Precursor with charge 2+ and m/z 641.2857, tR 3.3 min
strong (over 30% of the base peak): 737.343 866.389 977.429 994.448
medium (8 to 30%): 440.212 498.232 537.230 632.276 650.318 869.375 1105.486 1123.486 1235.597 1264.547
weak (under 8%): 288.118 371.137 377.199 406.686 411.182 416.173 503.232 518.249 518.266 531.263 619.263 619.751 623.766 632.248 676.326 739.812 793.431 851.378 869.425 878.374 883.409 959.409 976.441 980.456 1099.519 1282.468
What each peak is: y3 at 377.199; y4 at 537.230; y5 at 650.318; y6 at 737.343; y7 at 866.389; y8 at 994.448; y9 at 1123.486; b2 at 288.118; b3 at 416.173; b5 at 632.248; y8-H2O at 976.441; y8-NH3 at 977.429; y9-H2O at 1105.486; prec-H2O²⁺ at 632.276
Match: [+57.0215]-TEQESLC[+57.0215]TEK (80%); alternatively other (20%)
Neutral mass: 1280.557 Da

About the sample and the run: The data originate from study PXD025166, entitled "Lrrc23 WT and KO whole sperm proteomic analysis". Sample from Mus musculus. Conditions of this sample: material: sperm; genotype: wild type; extract: urea lysate, trypsin digest. The digest was prepared with trypsin. The instrument used was timsTOF Pro.